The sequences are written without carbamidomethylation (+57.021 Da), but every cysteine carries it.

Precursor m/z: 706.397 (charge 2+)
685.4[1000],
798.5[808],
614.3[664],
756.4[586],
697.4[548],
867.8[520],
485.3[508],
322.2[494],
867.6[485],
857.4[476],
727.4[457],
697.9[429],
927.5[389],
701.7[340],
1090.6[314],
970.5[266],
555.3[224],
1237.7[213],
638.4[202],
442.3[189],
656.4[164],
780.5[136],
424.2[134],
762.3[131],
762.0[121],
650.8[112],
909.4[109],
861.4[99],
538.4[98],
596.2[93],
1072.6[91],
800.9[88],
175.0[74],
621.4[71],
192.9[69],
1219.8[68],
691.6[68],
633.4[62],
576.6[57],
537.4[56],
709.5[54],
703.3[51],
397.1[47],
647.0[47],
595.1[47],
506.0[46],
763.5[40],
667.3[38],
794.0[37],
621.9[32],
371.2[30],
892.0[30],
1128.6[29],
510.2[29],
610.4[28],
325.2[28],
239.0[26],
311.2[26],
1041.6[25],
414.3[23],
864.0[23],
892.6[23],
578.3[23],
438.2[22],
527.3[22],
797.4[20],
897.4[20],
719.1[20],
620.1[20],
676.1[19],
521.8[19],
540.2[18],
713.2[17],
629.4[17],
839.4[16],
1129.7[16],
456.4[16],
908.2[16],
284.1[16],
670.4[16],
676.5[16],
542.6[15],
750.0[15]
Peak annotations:
- y1+, 175.0
- y2+, 322.2
- b4+, 371.2
- a5+, 414.3
- b5-H2O+, 424.2
- b5+, 442.3
- y3+, 485.3
- b6-H2O+, 537.4
- b6-NH3+, 538.4
- b6+, 555.3
- y4-H2O+, 596.2
- y4+, 614.3
- y11++, 621.4
- b7-H2O+, 638.4
- b7+, 656.4
- y5-H2O+, 667.3
- y5+, 685.4
- prec-H2O++, 697.4
- b8-H2O+, 709.5
- b8+, 727.4
- y6+, 756.4
- b9-H2O+, 780.5
- b9+, 798.5
- y7-H2O+, 839.4
- y7+, 857.4
- b10-H2O+, 909.4
- b10+, 927.5
- y8+, 970.5
- y9+, 1041.6
- b11-H2O+, 1072.6
- b11+, 1090.6
- y10+, 1128.6
- y10+ 13C, 1129.7
- b12-H2O+, 1219.8
- b12+, 1237.7
Sequence: VALSALTAAEYFR - confident, 99%
Molecular formula: C65H102N16O19
Monoisotopic mass: 1410.7507 Da
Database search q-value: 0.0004
From protein: ATP synthase subunit beta (atpD, S7TQ28)
Precursor neutral mass: 1410.779 Da
Order not fixed by the main ion series: V1-A2

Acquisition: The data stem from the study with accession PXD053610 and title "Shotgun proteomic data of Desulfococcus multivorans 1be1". The specimen is from Desulfococcus multivorans DSM 2059. The peptides come from proteins digested with trypsin. What were the spectra measured on? Bruker Daltonics amaZon series. Fragment tolerance: 0.5 m/z.